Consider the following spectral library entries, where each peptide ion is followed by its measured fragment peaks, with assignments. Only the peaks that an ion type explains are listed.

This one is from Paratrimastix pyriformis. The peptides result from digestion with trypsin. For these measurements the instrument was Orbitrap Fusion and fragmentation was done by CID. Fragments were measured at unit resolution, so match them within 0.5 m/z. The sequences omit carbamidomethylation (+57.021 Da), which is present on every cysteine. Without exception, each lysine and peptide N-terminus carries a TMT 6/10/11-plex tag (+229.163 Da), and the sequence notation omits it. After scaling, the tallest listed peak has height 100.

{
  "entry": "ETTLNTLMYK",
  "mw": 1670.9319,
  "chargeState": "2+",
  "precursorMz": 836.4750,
  "Mz": [331.25, 359.25, 376.29, 377.25, 460.25, 539.23, 540.21, 561.26, 656.28, 670.28, 674.51, 675.39, 783.43, 788.23, 884.43, 889.48, 984.52, 985.57, 998.50, 1002.55, 1111.57, 1133.58, 1212.77, 1313.72],
  "h": [26, 43, 95, 24, 49, 100, 21, 49, 28, 84, 87, 45, 59, 46, 43, 26, 15, 17, 55, 40, 20, 31, 25, 20],
  "assignment": ["a1", "b1", "y1", "y1 isotope", "b2", "y2", "y2 isotope", "b3", "b4-H2O", "y3", "b4", "b4 isotope", "y4", "b5", "y5", "b6", "b7-H2O", "b7-NH3", "y6", "b7", "y7", "b8", "y8", "y9"]
}
Chance of being right: 0.99

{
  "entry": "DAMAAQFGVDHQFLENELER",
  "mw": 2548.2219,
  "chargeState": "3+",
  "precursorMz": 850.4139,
  "Mz": [417.29, 547.26, 618.23, 660.32, 687.27, 689.31, 751.01, 817.44, 880.87, 902.63, 945.85, 1002.82, 1021.45, 1049.52, 1050.59, 1067.79, 1120.71, 1121.72, 1177.61, 1178.67, 1188.51, 1235.65, 1236.57, 1429.77],
  "h": [12, 22, 28, 34, 35, 29, 100, 56, 14, 47, 31, 14, 23, 56, 41, 35, 24, 15, 43, 27, 31, 63, 29, 12],
  "assignment": ["y3", "b3", "b10^2 or b4", "y5", "b11^2", "b5", "b12^2", "b6", "b14^2", "y7", "b15^2", "b16^2", "b8", "y8", "y8 isotope", "y18^2", "b9", "b9 isotope", "y9", "y9 isotope", "b19^2", "b10", "b10 isotope", "y11"]
}
Chance of being right: 0.99

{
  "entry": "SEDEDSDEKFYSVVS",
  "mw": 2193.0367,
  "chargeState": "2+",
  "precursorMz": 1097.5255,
  "Mz": [446.23, 561.23, 562.30, 747.42, 805.44, 806.55, 821.05, 902.29, 937.06, 946.01, 986.53, 995.61, 1007.41, 1008.55, 1045.06, 1058.69, 1059.80, 1136.49, 1187.72, 1284.75, 1285.90, 1302.88, 1389.89, 1391.03, 1493.95, 1504.78, 1505.89, 1615.84, 1633.82, 1634.90, 1748.99],
  "h": [3, 20, 1, 5, 33, 4, 17, 17, 23, 41, 45, 66, 28, 3, 100, 11, 2, 5, 21, 6, 2, 2, 30, 5, 2, 7, 2, 2, 10, 2, 4],
  "assignment": ["b2", "b3", "b3 isotope", "b9^2", "b5", "b5 isotope", "b10^2", "b11^2", "b12-H2O^2", "b12^2", "b13-H2O^2", "b13^2", "b7", "b7 isotope", "b14^2", "y7", "y7 isotope", "b8", "y8", "y9-H2O", "y9-H2O isotope", "y9", "y10", "y10 isotope", "b9", "y11", "y11 isotope", "y12-H2O", "y12", "y12 isotope", "y13"]
}
Chance of being right: 0.99

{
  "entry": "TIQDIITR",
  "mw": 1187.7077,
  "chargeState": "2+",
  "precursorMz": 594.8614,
  "Mz": [175.08, 259.09, 331.35, 389.39, 416.23, 444.29, 502.31, 503.27, 585.98, 687.34, 688.29, 800.45, 801.42, 858.54, 913.59, 996.66, 1014.54],
  "h": [4, 4, 6, 2, 2, 6, 98, 5, 36, 100, 8, 22, 2, 8, 14, 3, 8],
  "assignment": ["y1", "y2-NH3", "b1", "y3", "a2", "b2", "y4", "y4 isotope", "p-H2O^2", "b4", "b4 isotope", "b5", "b5 isotope", "y7", "b6", "b7-H2O", "b7"]
}
Chance of being right: 0.99

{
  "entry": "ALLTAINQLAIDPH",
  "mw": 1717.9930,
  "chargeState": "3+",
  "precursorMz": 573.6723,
  "Mz": [235.21, 253.18, 368.15, 369.11, 406.87, 454.32, 481.32, 482.23, 527.81, 552.42, 584.38, 619.94, 628.34, 665.26, 666.24, 676.47, 699.42, 700.59, 725.37, 733.96, 793.39, 812.55, 813.54, 907.43],
  "h": [6, 21, 43, 6, 12, 5, 15, 2, 32, 40, 36, 63, 4, 12, 2, 100, 11, 3, 9, 4, 3, 13, 1, 4],
  "assignment": ["y2-H2O", "y2", "y3", "y3 isotope", "b6^2", "y8^2", "y4", "y4 isotope", "b8^2", "y5", "b9^2", "b10^2", "b4", "y6", "y6 isotope", "b11^2", "b5", "b5 isotope", "b12-H2O^2 or b12-NH3^2", "b12^2", "y7", "b6", "b6 isotope", "y8"]
}
Chance of being right: 0.99

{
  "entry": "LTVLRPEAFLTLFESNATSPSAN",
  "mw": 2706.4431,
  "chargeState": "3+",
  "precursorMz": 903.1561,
  "Mz": [388.12, 389.10, 475.24, 576.29, 685.55, 792.76, 866.06, 891.57, 930.42, 959.60, 960.62, 977.42, 1066.78, 1117.40, 1124.57, 1151.74, 1160.91, 1338.71],
  "h": [18, 2, 12, 3, 14, 20, 15, 32, 10, 9, 4, 6, 7, 43, 7, 16, 100, 3],
  "assignment": ["y4", "y4 isotope", "y5", "y6", "b10^2", "b12^2", "b13^2", "b6-H2O", "b14^2", "y10-H2O", "y10-H2O isotope", "y10", "b17^2", "b18^2", "y11", "b19-H2O^2", "b19^2", "y13"]
}
Chance of being right: 0.99